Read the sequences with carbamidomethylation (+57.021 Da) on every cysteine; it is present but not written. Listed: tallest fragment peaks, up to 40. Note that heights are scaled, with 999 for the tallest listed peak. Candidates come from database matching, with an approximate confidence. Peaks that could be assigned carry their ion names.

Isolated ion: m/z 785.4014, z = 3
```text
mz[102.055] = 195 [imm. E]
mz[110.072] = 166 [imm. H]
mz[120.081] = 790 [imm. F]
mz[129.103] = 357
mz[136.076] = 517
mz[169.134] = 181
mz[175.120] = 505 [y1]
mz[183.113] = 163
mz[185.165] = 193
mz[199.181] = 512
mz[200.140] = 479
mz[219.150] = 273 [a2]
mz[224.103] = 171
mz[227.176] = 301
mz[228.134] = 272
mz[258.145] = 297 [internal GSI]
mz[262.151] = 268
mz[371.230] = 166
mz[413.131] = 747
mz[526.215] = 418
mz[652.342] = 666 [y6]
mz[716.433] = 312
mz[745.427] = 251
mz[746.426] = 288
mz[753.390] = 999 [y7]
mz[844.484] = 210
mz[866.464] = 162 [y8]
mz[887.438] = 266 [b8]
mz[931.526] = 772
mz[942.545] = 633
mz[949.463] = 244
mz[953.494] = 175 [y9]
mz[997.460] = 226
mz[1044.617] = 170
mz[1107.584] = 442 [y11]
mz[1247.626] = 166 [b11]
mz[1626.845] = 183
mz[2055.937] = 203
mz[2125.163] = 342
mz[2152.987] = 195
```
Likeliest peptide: VFEFGGHLFVNPGSITGAFTTR
P(correct): 90%
Theoretical neutral mass: 2353.1855 Da
Explained intensity: 37%
Bond coverage: 7 of 21
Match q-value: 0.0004
From protein: Vacuolar protein sorting-associated protein 29 (Tb11.01.5900, Q382A8)
Residues: 136-157
Protein's organism: Trypanosoma brucei
Measured neutral mass: 2353.182 Da
Order not fixed by the main ion series: V1-L8, F9-N11, P12-G13, G17-T21

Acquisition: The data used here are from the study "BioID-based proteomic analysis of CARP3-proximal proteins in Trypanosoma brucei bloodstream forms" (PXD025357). Species of origin: Trypanosoma brucei. Sample details: material: cells; time: bloodstream form. Digestion protease: trypsin. Spectra from Q Exactive. Processing: isotope clusters collapsed and converted to charge 1; other peaks left as measured.